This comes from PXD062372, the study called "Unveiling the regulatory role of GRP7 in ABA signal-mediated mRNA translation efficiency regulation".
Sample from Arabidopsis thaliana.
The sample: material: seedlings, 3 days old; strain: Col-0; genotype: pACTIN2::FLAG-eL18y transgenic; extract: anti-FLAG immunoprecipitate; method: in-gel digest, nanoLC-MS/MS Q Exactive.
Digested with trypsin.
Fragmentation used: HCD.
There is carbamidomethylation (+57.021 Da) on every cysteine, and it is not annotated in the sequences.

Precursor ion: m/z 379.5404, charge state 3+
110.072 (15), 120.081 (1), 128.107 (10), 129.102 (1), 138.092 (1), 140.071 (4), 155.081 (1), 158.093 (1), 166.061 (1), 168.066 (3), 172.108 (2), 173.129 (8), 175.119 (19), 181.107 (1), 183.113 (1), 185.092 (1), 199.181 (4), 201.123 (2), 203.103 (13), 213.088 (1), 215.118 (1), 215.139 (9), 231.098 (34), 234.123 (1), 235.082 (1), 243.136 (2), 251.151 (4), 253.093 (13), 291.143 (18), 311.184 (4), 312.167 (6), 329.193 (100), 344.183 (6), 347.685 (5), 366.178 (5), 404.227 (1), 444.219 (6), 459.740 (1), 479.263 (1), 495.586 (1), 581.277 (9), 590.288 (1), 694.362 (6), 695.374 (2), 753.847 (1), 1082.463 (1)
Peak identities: imm. H = 110.07, internal-PG = 155.08, y(1)-NH3 = 158.09, a(2) = 173.13, y(1) = 175.12, b(2)-H2O = 183.11, internal-DP-CO = 185.09, b(2) = 201.12, internal-TE-CO = 203.10, internal-DP = 213.09, internal-EI-CO = 215.14, internal-TE = 231.10, internal-EI = 243.14, internal-IH = 251.15, internal-HD = 253.09, y(5)++ = 291.14, y(3)-H2O = 311.18, y(3)-NH3 = 312.17, y(3) = 329.19, internal-TEI = 344.18, y(6)++ = 347.69, internal-IHD = 366.18, y(7)++ = 404.23, y(4) = 444.22, y(8)-H2O++ = 459.74, internal-IIHD = 479.26, y(5) = 581.28, y(6) = 694.36
Suggested sequence: VTEIIHDPGR
How sure: 0.99
Other contenders: none found
Mods: none | Theoretical neutral mass: 1135.5986 Da | Precursor mass error: +0.7 ppm | Precursor neutral mass: 1135.599 Da | Termini: one end was not made by the enzyme | Order not fixed by the main ion series: V1-T2, P8-G9